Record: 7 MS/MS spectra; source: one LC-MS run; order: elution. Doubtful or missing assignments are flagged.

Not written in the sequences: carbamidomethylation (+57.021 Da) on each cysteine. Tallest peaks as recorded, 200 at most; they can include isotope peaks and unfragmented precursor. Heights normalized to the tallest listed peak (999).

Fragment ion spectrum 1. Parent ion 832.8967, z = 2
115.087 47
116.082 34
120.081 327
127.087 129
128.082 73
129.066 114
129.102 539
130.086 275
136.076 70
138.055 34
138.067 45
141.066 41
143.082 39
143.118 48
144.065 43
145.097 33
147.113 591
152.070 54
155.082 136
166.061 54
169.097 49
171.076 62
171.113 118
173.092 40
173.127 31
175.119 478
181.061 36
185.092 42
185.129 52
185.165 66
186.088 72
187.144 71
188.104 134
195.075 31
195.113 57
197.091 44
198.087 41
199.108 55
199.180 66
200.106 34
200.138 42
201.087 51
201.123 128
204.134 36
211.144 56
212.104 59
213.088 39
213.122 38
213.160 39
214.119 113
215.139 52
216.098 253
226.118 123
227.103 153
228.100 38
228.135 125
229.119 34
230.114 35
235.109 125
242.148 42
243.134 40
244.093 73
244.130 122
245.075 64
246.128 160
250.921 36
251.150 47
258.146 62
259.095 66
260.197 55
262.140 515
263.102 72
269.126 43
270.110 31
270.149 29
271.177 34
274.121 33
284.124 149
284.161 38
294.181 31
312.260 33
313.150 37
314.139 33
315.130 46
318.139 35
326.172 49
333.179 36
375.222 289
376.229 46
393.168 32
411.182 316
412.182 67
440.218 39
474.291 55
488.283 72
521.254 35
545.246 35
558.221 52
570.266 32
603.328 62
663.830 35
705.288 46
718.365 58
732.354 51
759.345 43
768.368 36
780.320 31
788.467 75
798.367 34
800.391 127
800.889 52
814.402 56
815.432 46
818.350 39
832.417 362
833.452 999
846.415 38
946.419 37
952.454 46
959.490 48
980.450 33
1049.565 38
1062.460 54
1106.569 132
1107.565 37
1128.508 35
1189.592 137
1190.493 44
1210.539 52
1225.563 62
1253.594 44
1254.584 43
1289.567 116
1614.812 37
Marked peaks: 147.11 y1+ +K, 262.14 y2+ +D, 375.22 y3+ +I, 474.29 y4+ +V, 603.33 y5+ +E, 718.37 y6+ +D, 846.42 y7+ +Q, 959.49 y8+ +L, 1106.57 y9+ +F, 1253.59 y10+ +M(+15.99), 274.12 b2+ +CL, 411.18 b3+ +H, 558.22 b4+ +M(+15.99), 705.29 b5+ +F, 946.42 b7+ +LQ, 1190.49 b9+ +DE, 1289.57 b10+ +V, 759.35 b12++ +ID, 129.10 y1-H2O+, 130.09 y1-NH3+, 244.13 y2-H2O+, 393.17 b3-H2O+, 1225.56 b10-CH4SO+, 246.13 a2+, 800.39 parent-CH4SO++, 120.08 F immonium, 376.23 y3+ M+1, 412.18 b3+ M+1, 800.89 parent-CH4SO++ M+1, 1107.57 y9+ M+1
Matches: {"CLHM(+15.99)FLQDEVIDK via the M+1 peak": "99%"}
Elemental formula: C72H114N18O23S2; Share of listed intensity explained: 36%; Protein: Putative sorting nexin 3 (B5FXY8); Neutral mass: 1663.779 Da (M+1 peak); Order not fixed by the main ion series: C1-L2

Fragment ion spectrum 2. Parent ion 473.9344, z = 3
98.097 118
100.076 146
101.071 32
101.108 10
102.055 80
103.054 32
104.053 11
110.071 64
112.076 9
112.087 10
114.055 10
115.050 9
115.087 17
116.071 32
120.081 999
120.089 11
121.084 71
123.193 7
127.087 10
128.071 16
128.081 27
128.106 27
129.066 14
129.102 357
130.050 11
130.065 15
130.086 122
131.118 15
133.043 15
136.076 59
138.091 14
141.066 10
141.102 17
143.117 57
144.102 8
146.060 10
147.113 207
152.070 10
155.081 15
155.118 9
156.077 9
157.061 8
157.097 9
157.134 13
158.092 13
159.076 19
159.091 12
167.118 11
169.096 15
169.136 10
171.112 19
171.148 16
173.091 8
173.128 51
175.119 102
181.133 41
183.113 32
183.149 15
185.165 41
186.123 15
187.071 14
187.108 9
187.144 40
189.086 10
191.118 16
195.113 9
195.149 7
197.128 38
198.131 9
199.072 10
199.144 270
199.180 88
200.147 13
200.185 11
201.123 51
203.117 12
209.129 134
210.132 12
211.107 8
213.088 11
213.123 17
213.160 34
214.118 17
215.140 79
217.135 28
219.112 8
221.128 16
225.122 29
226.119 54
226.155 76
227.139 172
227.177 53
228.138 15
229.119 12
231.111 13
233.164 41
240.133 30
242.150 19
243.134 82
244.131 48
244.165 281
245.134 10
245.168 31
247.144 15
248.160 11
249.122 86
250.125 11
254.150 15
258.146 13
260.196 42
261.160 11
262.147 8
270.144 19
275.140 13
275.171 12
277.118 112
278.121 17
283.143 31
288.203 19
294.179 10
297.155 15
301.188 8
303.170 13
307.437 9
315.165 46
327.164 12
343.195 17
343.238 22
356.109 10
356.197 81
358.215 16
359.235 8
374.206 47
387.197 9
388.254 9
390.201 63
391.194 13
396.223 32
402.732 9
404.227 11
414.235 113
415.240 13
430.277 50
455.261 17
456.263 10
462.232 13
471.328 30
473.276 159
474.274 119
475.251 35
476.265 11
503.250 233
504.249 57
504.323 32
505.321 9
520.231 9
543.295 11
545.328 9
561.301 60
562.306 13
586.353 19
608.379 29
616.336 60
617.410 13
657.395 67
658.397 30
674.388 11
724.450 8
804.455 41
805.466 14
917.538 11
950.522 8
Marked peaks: 147.11 y1+ +K, 244.17 y2+ +P, 343.24 y3+ +V, 471.33 y4+ +K, 586.35 y5+ +D, 657.40 y6+ +A, 804.46 y7+ +F, 402.73 y7++, 917.54 y8+ +L, 227.14 b2+ +(+26.02)-VT, 374.21 b3+ +F, 503.25 b4+ +E, 616.34 b5+ +L, 129.10 y1-H2O+, 130.09 y1-NH3+, 226.16 y2-H2O+, 209.13 b2-H2O+, 356.20 b3-H2O+, 98.10 a1+, 199.14 a2+, 159.08 int. AD-CO, 187.07 int. AD, 191.12 int. FA-CO, 197.13 int. VP, 215.14 int. EL-CO, 219.11 int. FA, 221.13 int. TF-CO, 225.12 int. EL-H2O, 231.11 int. TF-H2O, 233.16 int. LF-CO, 243.13 int. EL, 244.13 int. DK, 249.12 int. TF, 261.16 int. LF, 277.12 int. FE, 315.17 int. ADK, 343.20 int. DKV, 390.20 int. FEL, 414.24 int. ADKV, 462.23 int. FADK, 101.11 K immonium, 102.06 E immonium, 120.08 F immonium, 121.08 F immonium M+1, 198.13 int. VP M+1, 200.15 a2+ M+1, 210.13 b2-H2O+ M+1, 245.13 int. DK M+1, 245.17 y2+ M+1, 250.13 int. TF M+1, 278.12 int. FE M+1, 415.24 int. ADKV M+1, 504.25 b4+ M+1, 658.40 y6+ M+1
Matches: {"(+26.02)-VTFELFADKVPK": "90%"}
Share of listed intensity explained: 63%; Neutral mass: 1418.781 Da; Order not fixed by the main ion series: V1-T2

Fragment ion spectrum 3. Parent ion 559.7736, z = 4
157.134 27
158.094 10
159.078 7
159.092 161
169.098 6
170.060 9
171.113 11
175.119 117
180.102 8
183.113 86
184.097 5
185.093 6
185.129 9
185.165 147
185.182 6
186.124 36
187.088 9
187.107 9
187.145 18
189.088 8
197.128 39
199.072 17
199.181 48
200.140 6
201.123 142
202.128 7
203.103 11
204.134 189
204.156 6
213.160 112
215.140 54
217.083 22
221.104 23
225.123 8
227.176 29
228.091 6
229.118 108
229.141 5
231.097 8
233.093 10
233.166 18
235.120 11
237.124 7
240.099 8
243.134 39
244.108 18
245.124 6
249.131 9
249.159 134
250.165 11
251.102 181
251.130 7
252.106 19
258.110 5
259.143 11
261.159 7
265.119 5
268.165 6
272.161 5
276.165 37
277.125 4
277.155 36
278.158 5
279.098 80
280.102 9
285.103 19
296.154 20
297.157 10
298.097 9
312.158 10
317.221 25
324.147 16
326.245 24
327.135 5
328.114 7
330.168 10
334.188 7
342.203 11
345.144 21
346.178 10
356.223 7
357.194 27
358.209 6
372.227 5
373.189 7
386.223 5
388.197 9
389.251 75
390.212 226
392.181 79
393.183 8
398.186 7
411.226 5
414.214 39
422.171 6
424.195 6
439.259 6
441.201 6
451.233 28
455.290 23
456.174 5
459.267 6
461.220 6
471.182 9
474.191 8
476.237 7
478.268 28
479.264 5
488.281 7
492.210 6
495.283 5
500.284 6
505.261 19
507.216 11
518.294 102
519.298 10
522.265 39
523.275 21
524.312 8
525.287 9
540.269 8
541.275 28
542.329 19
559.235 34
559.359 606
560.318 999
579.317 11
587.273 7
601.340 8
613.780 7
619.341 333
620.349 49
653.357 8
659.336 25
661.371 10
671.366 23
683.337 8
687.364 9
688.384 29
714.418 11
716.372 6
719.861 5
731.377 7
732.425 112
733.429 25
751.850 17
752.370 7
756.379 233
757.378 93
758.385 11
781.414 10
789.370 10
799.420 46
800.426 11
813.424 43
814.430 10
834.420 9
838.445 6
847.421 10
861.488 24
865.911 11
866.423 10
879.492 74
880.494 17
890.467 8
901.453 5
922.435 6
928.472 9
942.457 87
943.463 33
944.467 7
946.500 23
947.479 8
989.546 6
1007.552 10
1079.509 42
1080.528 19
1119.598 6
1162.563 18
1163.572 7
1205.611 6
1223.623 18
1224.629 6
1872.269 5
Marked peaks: 175.12 y1+ +R, 451.23 y3+ +FE, 522.27 y4+ +A, 659.34 y5+ +H, 330.17 y5++, 756.38 y6+ +P, 942.46 y7+ +W, 1079.51 y8+ +H, 540.27 y8++, 613.78 y9++ +M(+15.99), 751.85 y11++ +YL, 865.91 y13++ +DL, 922.44 y14++ +L, 229.12 b2+ +LD, 392.18 b3+ +Y, 505.26 b4+ +L, 158.09 y1-NH3+, 201.12 a2+, 342.20 int. LDL, 398.19 int. LM(+15.99)H, 471.18 int. M(+15.99)HW, 159.09 W immonium, 202.13 a2+ M+1, 393.18 b3+ M+1, 757.38 y6+ M+1, 758.39 y6+ M+2, 943.46 y7+ M+1, 944.47 y7+ M+2
Matches: {"LDYLDLYLM(+15.99)HWPHAFER via the M+1 peak": "99%"}
Elemental formula: C106H147N25O27S; Share of listed intensity explained: 20%; Protein: alcohol dehydrogenase (NADP(+)) (AKR1A1, H0ZCF8); Neutral mass: 2235.065 Da (M+1 peak); Order not fixed by the main ion series: L1-D2, D5-L6, Y7-L8, F15-E16

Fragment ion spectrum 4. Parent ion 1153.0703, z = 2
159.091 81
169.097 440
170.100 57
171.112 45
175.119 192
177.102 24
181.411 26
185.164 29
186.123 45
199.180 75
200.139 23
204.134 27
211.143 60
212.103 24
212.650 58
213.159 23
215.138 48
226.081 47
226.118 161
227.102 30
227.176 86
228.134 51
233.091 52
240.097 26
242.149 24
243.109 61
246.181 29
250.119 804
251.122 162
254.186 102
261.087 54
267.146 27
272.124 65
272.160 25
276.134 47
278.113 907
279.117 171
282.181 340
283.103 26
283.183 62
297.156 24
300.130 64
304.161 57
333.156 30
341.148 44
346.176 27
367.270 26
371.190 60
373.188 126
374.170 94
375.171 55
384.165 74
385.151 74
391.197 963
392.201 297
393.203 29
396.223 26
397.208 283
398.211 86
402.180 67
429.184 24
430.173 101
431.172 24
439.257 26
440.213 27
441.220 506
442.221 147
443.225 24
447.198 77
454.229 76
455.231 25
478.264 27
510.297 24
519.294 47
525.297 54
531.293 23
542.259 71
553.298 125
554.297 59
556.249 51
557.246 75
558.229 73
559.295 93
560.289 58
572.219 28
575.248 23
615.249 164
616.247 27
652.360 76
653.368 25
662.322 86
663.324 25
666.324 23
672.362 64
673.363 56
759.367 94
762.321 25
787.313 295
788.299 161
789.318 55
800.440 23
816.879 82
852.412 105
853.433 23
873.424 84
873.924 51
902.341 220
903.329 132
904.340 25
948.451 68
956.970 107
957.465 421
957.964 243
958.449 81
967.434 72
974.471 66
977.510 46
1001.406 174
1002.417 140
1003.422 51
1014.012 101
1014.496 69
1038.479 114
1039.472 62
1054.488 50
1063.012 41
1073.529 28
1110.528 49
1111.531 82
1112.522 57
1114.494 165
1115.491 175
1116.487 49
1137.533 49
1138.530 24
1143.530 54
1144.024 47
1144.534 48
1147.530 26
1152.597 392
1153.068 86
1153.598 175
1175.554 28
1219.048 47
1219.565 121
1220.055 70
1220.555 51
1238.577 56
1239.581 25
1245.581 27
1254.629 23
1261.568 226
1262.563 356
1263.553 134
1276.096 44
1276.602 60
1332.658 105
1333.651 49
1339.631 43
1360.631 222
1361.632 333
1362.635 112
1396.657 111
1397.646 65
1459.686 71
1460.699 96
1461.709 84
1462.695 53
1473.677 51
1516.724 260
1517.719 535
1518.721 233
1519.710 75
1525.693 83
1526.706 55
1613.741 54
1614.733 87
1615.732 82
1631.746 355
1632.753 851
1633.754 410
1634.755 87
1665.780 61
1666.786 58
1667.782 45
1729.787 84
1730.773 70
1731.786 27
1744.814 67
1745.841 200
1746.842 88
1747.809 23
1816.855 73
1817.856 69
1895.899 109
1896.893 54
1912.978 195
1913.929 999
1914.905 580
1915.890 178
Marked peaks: 175.12 y1+ +R, 304.16 y2+ +E, 441.22 y3+ +H, 556.25 y4+ +D, 787.31 y6+ +CA, 902.34 y7+ +D, 1001.41 y8+ +V, 1114.49 y9+ +L, 1261.57 y10+ +F, 1360.63 y11+ +V, 1459.69 y12+ +V, 1516.72 y13+ +G, 1631.75 y14+ +N(+0.98), 1744.81 y15+ +I, 956.97 y17++ +PA, 278.11 b2+ +NY, 391.20 b3+ +L, 559.30 b5+ +PA, 672.36 b6+ +I, 1613.74 y14-H2O+, 1614.73 y14-NH3+, 1895.90 y17-NH3+, 948.45 y17-NH3++, 261.09 b2-NH3+, 373.19 b3-H2O+, 374.17 b3-NH3+, 542.26 b5-NH3+, 250.12 a2+, 531.29 a5+, 272.12 int. N(+0.98)GV, 282.18 int. LPA, 371.19 int. N(+0.98)GVV, 397.21 int. PAIN(+0.98), 454.23 int. PAIN(+0.98)G, 553.30 int. PAIN(+0.98)GV, 251.12 a2+ M+1, 279.12 b2+ M+1, 283.18 int. LPA M+1, 392.20 b3+ M+1, 393.20 b3+ M+2, 398.21 int. PAIN(+0.98) M+1, 442.22 y3+ M+1, 443.23 y3+ M+2, 455.23 int. PAIN(+0.98)G M+1, 554.30 int. PAIN(+0.98)GV M+1, 673.36 b6+ M+1, 957.47 y17++ M+1, 957.96 y17++ M+2, 1002.42 y8+ M+1, 1003.42 y8+ M+2, 1115.49 y9+ M+1, 1116.49 y9+ M+2, 1262.56 y10+ M+1, 1361.63 y11+ M+1, 1362.64 y11+ M+2, 1460.70 y12+ M+1, 1461.71 y12+ M+2, 1517.72 y13+ M+1, 1518.72 y13+ M+2, 1615.73 y14-NH3+ M+1, 1632.75 y14+ M+1, 1633.75 y14+ M+2, 1634.76 y14+ M+3, 1896.89 y17-NH3+ M+1
Matches: {"NYLPAIN(+0.98)GVVFLVDCADHER via the M+2 peak": "90%"}
Elemental formula: C102H155N27O32S; Share of listed intensity explained: 56%; Neutral mass: 2304.126 Da (M+2 peak); Order not fixed by the main ion series: N1-Y2, P4-A5, C15-A16

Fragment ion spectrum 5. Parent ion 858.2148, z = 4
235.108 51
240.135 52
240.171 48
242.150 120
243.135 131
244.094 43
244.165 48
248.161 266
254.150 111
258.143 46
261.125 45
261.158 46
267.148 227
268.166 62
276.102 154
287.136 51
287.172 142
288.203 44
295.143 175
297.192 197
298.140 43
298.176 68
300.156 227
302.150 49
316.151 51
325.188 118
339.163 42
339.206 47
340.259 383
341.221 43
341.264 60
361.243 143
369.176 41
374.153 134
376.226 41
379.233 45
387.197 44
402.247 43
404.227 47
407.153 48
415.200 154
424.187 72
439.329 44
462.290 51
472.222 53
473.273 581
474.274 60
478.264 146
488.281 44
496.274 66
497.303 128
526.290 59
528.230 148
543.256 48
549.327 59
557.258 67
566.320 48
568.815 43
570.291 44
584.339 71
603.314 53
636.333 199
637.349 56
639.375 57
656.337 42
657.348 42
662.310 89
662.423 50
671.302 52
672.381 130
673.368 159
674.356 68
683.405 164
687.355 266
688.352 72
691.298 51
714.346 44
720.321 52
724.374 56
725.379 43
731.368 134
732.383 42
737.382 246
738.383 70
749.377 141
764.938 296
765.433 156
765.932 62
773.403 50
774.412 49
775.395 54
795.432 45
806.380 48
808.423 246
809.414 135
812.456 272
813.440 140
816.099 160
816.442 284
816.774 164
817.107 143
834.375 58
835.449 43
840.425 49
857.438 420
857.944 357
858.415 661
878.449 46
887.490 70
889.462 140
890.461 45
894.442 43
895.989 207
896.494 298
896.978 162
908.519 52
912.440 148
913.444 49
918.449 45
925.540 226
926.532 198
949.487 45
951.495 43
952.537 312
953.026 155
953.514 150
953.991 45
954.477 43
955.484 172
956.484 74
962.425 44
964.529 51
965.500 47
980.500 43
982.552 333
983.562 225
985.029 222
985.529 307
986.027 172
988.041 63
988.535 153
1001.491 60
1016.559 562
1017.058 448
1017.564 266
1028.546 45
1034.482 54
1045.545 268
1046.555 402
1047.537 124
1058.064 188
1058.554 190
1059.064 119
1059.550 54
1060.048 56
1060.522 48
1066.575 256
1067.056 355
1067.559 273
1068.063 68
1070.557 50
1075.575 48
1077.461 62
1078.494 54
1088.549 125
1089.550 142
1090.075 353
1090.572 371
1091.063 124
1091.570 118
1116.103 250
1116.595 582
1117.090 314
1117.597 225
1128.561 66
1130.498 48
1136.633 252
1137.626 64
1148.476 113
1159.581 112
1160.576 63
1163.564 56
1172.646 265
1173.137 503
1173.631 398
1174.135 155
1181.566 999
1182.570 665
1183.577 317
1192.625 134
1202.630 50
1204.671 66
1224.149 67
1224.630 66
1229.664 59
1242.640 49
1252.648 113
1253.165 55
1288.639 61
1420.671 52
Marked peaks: 248.16 y2+ +TK, 361.24 y3+ +L, 462.29 y4+ +T, 549.33 y5+ +S, 764.94 y14++, 895.99 y16++ +FD, 952.54 y17++ +I, 988.04 y18++ +A, 1016.56 y19++ +G, 1090.08 y20++ +M(+15.99), 816.10 y23+++ +PGI, 287.17 b3+ +TGK, 497.30 b5+ +PL, 584.34 b6+ +S, 683.41 b7+ +V, 812.46 b8+ +E, 925.54 b9+ +L, 982.55 b10+ +G, 1136.63 b12+ +PG, 568.82 b12++, 813.44 y15-H2O++, 887.49 y16-NH3++, 566.32 b6-H2O+, 795.43 b8-NH3+, 908.52 b9-NH3+, 964.53 b10-H2O+, 242.15 int. GAI, 268.17 int. LGP, 276.10 int. M(+15.99)GA, 298.14 int. SVE-H2O, 298.18 int. PLS, 300.16 int. ELG, 316.15 int. SVE, 325.19 int. LGPG, 415.20 int. PGIM(+15.99), 472.22 int. PGIM(+15.99)G, 526.29 int. PLSVE, 543.26 int. PGIM(+15.99)GA, 639.38 int. PLSVEL, 765.43 y14++ M+1, 765.93 y14++ M+2, 896.49 y16++ M+1, 983.56 b10+ M+1, 988.54 y18++ M+1, 1017.06 y19++ M+1, 1017.56 y19++ M+2, 1090.57 y20++ M+1
Matches: {"TGKPLSVELGPGIM(+15.99)GAIFDGIQRPLSDISTLTK via the M+2 peak": "98%"}
Elemental formula: C152H255N39O48S; Share of listed intensity explained: 28%; Protein: V-type proton ATPase catalytic subunit A (ATP6V1A, H0ZT07); Neutral mass: 3428.830 Da (M+2 peak); Order not fixed by the main ion series: T1-K3, P4-L5, P11-G12, F18-D19, G20-I28, T32-K33

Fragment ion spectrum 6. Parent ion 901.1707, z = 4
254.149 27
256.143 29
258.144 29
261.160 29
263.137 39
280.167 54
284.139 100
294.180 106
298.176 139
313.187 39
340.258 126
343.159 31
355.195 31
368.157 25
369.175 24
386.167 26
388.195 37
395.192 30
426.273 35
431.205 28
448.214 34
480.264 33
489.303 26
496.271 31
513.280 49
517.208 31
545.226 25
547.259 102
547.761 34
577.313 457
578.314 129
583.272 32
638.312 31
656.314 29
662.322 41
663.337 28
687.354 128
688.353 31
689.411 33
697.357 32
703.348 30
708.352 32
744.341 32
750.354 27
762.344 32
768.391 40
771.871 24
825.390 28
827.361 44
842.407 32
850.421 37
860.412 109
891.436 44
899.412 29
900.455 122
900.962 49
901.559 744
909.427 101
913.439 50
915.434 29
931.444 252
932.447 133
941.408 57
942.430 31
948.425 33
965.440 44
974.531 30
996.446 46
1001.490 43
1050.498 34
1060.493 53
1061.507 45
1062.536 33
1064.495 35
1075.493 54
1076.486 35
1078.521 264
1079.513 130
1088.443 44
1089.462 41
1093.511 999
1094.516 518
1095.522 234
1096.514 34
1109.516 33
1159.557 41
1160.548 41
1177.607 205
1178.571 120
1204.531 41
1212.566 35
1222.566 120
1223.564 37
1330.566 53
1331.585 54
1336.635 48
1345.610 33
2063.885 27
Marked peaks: 294.18 y2+ +FK, 480.26 y3+ +W, 577.31 y4+ +P, 708.35 y5+ +M, 909.43 y7+ +SN, 996.45 y8+ +S, 1093.51 y9+ +P, 547.26 y9++, 1222.57 y10+ +E, 448.21 b4+, 860.41 b8+, 931.44 b9+ +A, 1078.52 b10+ +F, 1075.49 y9-H2O+, 1204.53 y10-H2O+, 842.41 b8-H2O+, 913.44 b9-H2O+, 1060.49 b10-H2O+, 1159.56 b11-H2O+, 1160.55 b11-NH3+, 256.14 int. PW-CO, 258.14 int. ISG, 280.17 int. PIS-H2O, 284.14 int. PW, 298.18 int. PIS, 355.20 int. PISG, 386.17 int. PSSN, 431.21 int. PWF, 517.21 int. PSSNM, 547.76 y9++ M+1, 578.31 y4+ M+1, 932.45 b9+ M+1, 1094.52 y9+ M+1, 1095.52 y9+ M+2, 1223.56 y10+ M+1
Matches: {"IGYNPDTVAFVPISGWN(+0.98)GDNM(+15.99)LEPSSNMPWFK via the M+1 peak": "35%", "IGYNPDTVAFVPISGWNGDNM(+15.99)LEPSSNMPWFK via the M+2 peak": "35%", "IGYNPDTVAFVPISGW(+15.99)NGDNMLEPSSNMPWFK via the M+2 peak": "10%", "IGYNPDTVAFVPISGWNGDN(+0.98)M(+15.99)LEPSSNMPWFK via the M+1 peak": "10%"}
Protein: Elongation factor 1-alpha (EEF1A1, A0A674HHW8); Neutral mass: 3600.654 Da (M+1 peak)

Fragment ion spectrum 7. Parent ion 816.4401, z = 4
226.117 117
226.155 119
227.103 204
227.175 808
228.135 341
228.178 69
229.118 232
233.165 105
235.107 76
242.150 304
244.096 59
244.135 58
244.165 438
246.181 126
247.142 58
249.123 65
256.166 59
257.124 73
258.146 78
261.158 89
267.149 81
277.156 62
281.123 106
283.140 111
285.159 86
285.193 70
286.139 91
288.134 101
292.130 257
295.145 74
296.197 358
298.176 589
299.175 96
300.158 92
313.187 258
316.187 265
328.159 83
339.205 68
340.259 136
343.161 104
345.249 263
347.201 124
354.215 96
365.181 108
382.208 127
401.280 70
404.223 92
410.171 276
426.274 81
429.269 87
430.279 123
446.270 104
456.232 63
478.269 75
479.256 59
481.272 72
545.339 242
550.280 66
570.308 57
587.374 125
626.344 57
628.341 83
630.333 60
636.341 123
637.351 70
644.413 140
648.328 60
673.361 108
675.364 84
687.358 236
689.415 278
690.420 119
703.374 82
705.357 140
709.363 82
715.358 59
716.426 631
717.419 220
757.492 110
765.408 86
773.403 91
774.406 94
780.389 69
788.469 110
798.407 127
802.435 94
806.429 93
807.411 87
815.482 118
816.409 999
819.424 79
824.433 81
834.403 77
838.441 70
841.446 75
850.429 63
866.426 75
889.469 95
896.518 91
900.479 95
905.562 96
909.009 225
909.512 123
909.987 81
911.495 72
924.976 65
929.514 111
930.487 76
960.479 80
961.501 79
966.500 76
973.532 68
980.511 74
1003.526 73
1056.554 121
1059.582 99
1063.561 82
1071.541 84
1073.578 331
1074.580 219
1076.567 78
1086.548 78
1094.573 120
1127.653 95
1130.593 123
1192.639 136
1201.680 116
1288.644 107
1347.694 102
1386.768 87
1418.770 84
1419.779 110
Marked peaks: 244.17 y2+ +PK, 909.01 y16++, 973.53 y17++ +E, 1094.57 y20++ +ANG, 283.14 b3+ +ANP, 382.21 b4+ +V, 481.27 b5+ +V, 628.34 b6+ +F, 1003.53 b9+ +FDI, 226.16 y2-H2O+, 365.18 b4-NH3+, 1056.55 b10-H2O+, 354.22 a4+, 909.51 y16++ M+1
Matches: {"ANPVVFFDIAANGEPLGRVTFELFADKVPK via the M+1 peak": "40%", "ANPVVFFDIAAN(+0.98)GEPLGRVTFELFADKVPK": "20%", "TTILYQFLMNEVVHTSPTIGSNVEEIVVK via the M+1 peak": "10%"}
Neutral mass: 3261.731 Da (M+1 peak)

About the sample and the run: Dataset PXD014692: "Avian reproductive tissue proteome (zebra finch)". Species of origin: Taeniopygia guttata. Sample conditions: run type: fraction series; extract: RIPA buffer protein extract, SDS-PAGE in-gel tryptic digest. For digestion, trypsin was used. Spectra were recorded on Q Exactive using HCD fragmentation.